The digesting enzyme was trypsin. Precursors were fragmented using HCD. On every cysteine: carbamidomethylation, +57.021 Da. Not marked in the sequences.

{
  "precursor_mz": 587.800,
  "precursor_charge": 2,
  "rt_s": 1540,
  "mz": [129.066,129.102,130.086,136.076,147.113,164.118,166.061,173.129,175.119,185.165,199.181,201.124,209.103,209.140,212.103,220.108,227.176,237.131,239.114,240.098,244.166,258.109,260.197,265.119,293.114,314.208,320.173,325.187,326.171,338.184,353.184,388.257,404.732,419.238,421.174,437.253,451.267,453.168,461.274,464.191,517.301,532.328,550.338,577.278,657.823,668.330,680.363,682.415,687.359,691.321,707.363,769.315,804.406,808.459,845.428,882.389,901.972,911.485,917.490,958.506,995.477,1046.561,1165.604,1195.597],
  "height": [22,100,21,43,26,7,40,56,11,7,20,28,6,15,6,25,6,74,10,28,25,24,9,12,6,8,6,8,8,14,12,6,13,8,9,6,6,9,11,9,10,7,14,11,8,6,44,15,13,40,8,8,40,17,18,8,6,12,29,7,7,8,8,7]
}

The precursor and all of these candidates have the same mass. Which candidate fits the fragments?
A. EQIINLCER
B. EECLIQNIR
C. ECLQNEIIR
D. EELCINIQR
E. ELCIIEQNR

Chosen: A (EQIINLCER).

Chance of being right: 0.99
Fragment ions: 175.119 y1 | 240.098 b2-H2O | 258.109 b2 | 353.184 b3-H2O | 464.191 y3 | 577.278 y4 | 691.321 y5 | 804.406 y6 | 917.490 y7